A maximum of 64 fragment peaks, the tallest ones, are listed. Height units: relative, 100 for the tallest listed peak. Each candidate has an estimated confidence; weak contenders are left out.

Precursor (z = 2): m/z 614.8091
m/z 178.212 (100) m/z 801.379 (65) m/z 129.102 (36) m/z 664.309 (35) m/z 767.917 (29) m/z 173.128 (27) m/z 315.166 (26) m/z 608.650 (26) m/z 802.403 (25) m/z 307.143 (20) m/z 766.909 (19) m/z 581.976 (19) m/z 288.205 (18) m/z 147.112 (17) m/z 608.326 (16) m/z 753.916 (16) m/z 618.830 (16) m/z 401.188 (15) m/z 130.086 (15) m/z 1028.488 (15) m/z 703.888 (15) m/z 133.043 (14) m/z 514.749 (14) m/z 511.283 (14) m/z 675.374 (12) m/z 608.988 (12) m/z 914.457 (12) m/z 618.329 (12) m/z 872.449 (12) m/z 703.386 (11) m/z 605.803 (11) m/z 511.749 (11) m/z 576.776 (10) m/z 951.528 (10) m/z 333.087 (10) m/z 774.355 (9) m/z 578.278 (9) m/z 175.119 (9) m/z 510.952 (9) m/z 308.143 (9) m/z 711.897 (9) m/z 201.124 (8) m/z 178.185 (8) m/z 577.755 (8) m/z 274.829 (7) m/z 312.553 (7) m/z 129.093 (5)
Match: SLNIHSC(cam)ELR - 99%
Formula: C50H85N17O17S; Precursor error: +0.5 ppm; Share of listed intensity explained: 32%; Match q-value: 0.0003
Fragment matches:
m/z 178.212 (100)[n/a] m/z 801.379 (65)[y6] m/z 129.102 (36)[n/a] m/z 664.309 (35)[y5] m/z 767.917 (29)[n/a] m/z 173.128 (27)[a2] m/z 315.166 (26)[b3] m/z 608.650 (26)[n/a] m/z 802.403 (25)[n/a] m/z 307.143 (20)[n/a] m/z 766.909 (19)[n/a] m/z 581.976 (19)[n/a] m/z 288.205 (18)[y2] m/z 147.112 (17)[n/a] m/z 608.326 (16)[n/a] m/z 753.916 (16)[n/a] m/z 618.830 (16)[n/a] m/z 401.188 (15)[y6++] m/z 130.086 (15)[n/a] m/z 1028.488 (15)[y8] m/z 703.888 (15)[n/a] m/z 133.043 (14)[immonium C(cam)] m/z 514.749 (14)[y8++] m/z 511.283 (14)[n/a] m/z 675.374 (12)[n/a] m/z 608.988 (12)[n/a] m/z 914.457 (12)[y7] m/z 618.329 (12)[n/a] m/z 872.449 (12)[n/a] m/z 703.386 (11)[n/a] m/z 605.803 (11)[prec-H2O++] m/z 511.749 (11)[n/a] m/z 576.776 (10)[n/a] m/z 951.528 (10)[n/a] m/z 333.087 (10)[n/a] m/z 774.355 (9)[n/a] m/z 578.278 (9)[n/a] m/z 175.119 (9)[y1] m/z 510.952 (9)[n/a] m/z 308.143 (9)[n/a] m/z 711.897 (9)[n/a] m/z 201.124 (8)[b2] m/z 178.185 (8)[n/a] m/z 577.755 (8)[n/a] m/z 274.829 (7)[n/a] m/z 312.553 (7)[n/a] m/z 129.093 (5)[n/a]

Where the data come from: Source organism: Macaca mulatta. The sample: material: depleted plasma; health: cortical injury of primary motor cortex; time: 14 days after injury (before second infusion). The peptides come from proteins digested with trypsin. MS instrument: Orbitrap Fusion Lumos | fragmentation: HCD.